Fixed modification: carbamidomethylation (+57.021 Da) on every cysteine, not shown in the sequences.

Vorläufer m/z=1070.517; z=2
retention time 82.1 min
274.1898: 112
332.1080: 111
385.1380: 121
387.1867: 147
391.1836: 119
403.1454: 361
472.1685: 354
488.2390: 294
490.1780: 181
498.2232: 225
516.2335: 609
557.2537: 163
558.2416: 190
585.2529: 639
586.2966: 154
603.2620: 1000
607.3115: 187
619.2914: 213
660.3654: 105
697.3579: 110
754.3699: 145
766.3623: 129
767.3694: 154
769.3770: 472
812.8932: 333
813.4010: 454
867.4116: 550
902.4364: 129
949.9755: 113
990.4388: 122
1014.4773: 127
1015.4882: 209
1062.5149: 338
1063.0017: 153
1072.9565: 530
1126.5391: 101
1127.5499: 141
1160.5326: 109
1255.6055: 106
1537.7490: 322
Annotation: 391.1836 y3 | 619.2914 y5 | 766.3623 y6 | 867.4116 y7 | 1014.4773 y8 | 1127.5499 y9 | 1255.6055 y10 | 1537.7490 y13 | 769.3770 y13^2 | 812.8932 y14^2 | 332.1080 b3 | 403.1454 b4 | 516.2335 b5 | 603.2620 b6 | 1126.5391 b11 | 385.1380 b4-H2O | 498.2232 b5-H2O | 585.2529 b6-H2O | 387.1867 internal SDAL | 813.4010 y14^2 iso1
Best match: ESDALSPGQQLFTFDIDEK, probability 0.99
Modifications: none
Elemental formula: C94H142N22O35
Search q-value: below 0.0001
Order taken from the database: E1-D3, P7-Q9, D15-I16, D17-K19

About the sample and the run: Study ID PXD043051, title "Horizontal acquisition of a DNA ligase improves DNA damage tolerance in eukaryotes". Sample from Adineta vaga. Sample details: material: whole animal soluble protein extract. The peptides come from proteins digested with trypsin. Source instrument: timsTOF Pro.